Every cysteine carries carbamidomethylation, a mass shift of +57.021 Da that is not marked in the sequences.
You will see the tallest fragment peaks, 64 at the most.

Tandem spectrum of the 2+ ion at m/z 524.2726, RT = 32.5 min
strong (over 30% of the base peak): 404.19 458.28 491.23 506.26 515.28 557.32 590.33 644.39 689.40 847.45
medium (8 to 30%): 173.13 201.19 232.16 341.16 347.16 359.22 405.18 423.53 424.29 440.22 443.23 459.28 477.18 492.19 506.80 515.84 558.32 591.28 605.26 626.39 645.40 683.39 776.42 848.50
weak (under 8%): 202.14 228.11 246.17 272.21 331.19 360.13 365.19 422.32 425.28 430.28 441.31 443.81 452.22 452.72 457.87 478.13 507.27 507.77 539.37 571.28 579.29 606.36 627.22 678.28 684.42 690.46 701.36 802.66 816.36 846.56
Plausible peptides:
1. GSTLVVSGDGR [65%]
2. GSTIVVSGDGR [35%]
Observed mass: 1046.531 Da
Peaks accounted for, assuming the first:
228.11: b3-H2O
232.16: y2
246.17: b3
331.19: a4
341.16: b4-H2O
347.16: y3
359.22: b4
360.13: b4 M+1
404.19: y4
405.18: y4 M+1
430.28: a5
440.22: b5-H2O
441.31: b5-H2O M+1
452.22: y9 2+
458.28: b5
459.28: b5 M+1
491.23: y5
492.19: y5 M+1
515.28: parent-H2O 2+
539.37: b6-H2O
557.32: b6
558.32: b6 M+1
590.33: y6
591.28: y6 M+1
626.39: b7-H2O
627.22: b7-H2O M+1
644.39: b7
645.40: b7 M+1
683.39: b8-H2O
684.42: b8-H2O M+1
689.40: y7
690.46: y7 M+1
701.36: b8
816.36: b9

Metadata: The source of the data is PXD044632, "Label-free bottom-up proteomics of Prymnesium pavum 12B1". This one is from Prymnesium parvum. Sample details: strain: 12B1; material: lyophilized cell pellet; extract: tryptic peptides (urea/SDS lysate). The digestion used trypsin. The fragmentation method was CID, and the measurements were made on Orbitrap Fusion. Fragments were measured at unit resolution, so match them within 0.5 m/z.